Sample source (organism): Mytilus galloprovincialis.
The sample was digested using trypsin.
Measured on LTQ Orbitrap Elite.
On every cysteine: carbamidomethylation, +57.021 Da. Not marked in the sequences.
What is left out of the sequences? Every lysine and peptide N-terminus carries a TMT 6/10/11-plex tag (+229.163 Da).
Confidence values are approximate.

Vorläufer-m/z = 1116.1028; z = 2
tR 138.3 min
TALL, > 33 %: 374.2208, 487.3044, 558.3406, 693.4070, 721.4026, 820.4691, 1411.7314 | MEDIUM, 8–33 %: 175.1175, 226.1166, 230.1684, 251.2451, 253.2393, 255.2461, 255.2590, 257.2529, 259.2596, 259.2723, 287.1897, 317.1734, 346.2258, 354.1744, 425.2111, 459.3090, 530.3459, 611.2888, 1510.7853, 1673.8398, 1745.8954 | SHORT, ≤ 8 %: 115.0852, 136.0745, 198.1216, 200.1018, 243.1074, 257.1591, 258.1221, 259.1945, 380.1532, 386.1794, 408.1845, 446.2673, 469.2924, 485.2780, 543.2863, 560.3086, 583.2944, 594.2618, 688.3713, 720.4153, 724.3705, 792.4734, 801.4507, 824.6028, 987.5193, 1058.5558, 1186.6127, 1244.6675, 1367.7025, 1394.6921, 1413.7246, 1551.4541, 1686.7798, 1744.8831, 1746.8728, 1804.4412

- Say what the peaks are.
  136.0745 -> immonium Y, 175.1175 -> y1, 198.1216 -> PQ-CO internal, 200.1018 -> QA internal, 226.1166 -> PQ internal, 230.1684 -> intact tag, 243.1074 -> QN internal, 257.1591 -> y2-NH3, 258.1221 -> AW internal, 259.1945 -> a1, 287.1897 -> b1, 346.2258 -> a2, 354.1744 -> PQQ internal, 374.2208 -> b2, 386.1794 -> QAW internal, 425.2111 -> PQQA internal, 446.2673 -> y4, 459.3090 -> a3, 469.2924 -> b3-H2O, 487.3044 -> b3, 530.3459 -> a4, 543.2863 -> y5-NH3, 558.3406 -> b4, 560.3086 -> y5, 611.2888 -> PQQAW internal, 688.3713 -> y6, 693.4070 -> a5, 721.4026 -> b5, 724.3705 -> PQQAWI internal, 792.4734 -> a6, 801.4507 -> y7, 820.4691 -> b6, 987.5193 -> y8, 1058.5558 -> y9, 1186.6127 -> y10, 1244.6675 -> b10, 1394.6921 -> y12-NH3, 1411.7314 -> y12, 1413.7246 -> b11-NH3, 1510.7853 -> y13, 1673.8398 -> y14, 1744.8831 -> y15

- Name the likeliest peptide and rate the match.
  1. GSIAYVPQQAWIQNATVR (prob. 0.99)